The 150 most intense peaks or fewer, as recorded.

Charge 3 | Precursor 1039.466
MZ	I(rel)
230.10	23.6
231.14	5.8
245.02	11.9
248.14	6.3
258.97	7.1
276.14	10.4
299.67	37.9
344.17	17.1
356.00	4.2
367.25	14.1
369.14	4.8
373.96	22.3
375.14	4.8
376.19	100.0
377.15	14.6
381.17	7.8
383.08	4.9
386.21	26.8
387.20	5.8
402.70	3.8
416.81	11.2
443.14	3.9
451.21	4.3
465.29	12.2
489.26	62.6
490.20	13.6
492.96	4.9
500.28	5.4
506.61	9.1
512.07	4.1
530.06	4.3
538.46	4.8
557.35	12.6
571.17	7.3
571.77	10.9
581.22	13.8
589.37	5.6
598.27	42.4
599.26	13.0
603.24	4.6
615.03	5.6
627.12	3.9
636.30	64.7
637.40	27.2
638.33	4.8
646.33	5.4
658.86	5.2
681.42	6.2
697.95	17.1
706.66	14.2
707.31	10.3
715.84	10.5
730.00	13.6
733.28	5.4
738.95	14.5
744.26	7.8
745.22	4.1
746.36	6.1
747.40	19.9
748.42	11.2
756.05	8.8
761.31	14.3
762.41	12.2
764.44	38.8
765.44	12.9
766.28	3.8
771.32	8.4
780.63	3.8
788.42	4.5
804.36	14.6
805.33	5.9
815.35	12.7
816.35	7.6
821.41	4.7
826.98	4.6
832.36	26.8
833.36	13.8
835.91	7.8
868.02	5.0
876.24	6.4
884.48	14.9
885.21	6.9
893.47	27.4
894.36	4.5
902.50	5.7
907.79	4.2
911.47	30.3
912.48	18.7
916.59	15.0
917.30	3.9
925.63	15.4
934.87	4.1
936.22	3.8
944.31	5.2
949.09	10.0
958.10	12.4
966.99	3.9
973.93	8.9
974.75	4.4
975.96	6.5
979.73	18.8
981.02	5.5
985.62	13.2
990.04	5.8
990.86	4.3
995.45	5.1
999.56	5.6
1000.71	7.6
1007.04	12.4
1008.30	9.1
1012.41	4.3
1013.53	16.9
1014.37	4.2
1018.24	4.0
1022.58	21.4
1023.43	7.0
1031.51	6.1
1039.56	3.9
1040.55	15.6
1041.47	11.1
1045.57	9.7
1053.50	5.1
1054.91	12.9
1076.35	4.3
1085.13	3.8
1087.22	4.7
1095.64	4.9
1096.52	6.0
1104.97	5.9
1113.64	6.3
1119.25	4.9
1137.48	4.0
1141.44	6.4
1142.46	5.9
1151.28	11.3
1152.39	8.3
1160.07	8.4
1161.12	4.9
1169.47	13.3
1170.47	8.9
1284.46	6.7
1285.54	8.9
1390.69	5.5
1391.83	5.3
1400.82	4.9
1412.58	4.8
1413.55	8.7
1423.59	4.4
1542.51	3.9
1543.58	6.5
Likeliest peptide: (tmt)-RPDYAPM(ox)ES(ph)SDEEDEEFQFIK(tmt) (likely) or (tmt)-RPDYAPM(ox)ESS(ph)DEEDEEFQFIK(tmt) (long shot)
The site of the modification is ambiguous.
Organism: Homo sapiens
Neutral mass: 3115.376 Da
Assignments under the best match: 376.19 y1; 636.30 y3; 489.26 y2; 598.27 b3; 764.44 y4; 299.67 b3²⁺; 911.47 y5; 893.47 y5-H2O; 637.40 y3 M+1; 386.21 b1; 832.36 b5; 747.40 y4-NH3; 912.48 y5 M+1; 377.15 y1 M+1; 804.36 a5; 738.95 b11-H3PO4²⁺; 761.31 b4; 833.36 b5 M+1; 581.22 b3-NH3; 490.20 y2 M+1; 1169.47 y7; 599.26 b3 M+1; 765.44 y4 M+1; 815.35 b5-NH3; 1007.04 precursor-H3PO4³⁺; 465.29 b6²⁺ or b2-H2O; 748.42 y4-NH3 M+1; 416.81 b5²⁺; 707.31 y9²⁺; 1045.57 y15-H3PO4²⁺; 1170.47 y7 M+1; 1413.55 y9; 744.26 b4-NH3; 816.35 b5-NH3 M+1; 681.42 b10-H3PO4²⁺; 746.36 y4-H2O; 990.04 b15-H3PO4²⁺; 387.20 b1 M+1; 868.02 b13-H3PO4²⁺; 894.36 y5-H2O M+1; 745.22 b4-NH3 M+1

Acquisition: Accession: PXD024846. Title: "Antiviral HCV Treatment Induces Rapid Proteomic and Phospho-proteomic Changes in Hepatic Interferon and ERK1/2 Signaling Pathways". Taxon: Homo sapiens. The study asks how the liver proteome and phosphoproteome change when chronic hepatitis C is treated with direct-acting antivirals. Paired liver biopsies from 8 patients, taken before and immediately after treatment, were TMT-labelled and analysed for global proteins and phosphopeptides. Recorded for this sample: material: liver biopsy; clinical group: chronic hepatitis C virus infection; treatment: before and after direct-acting antiviral therapy mixed in TMT plex. Instrument = Orbitrap Fusion. MS2 resolution: low (0.5 m/z tolerance).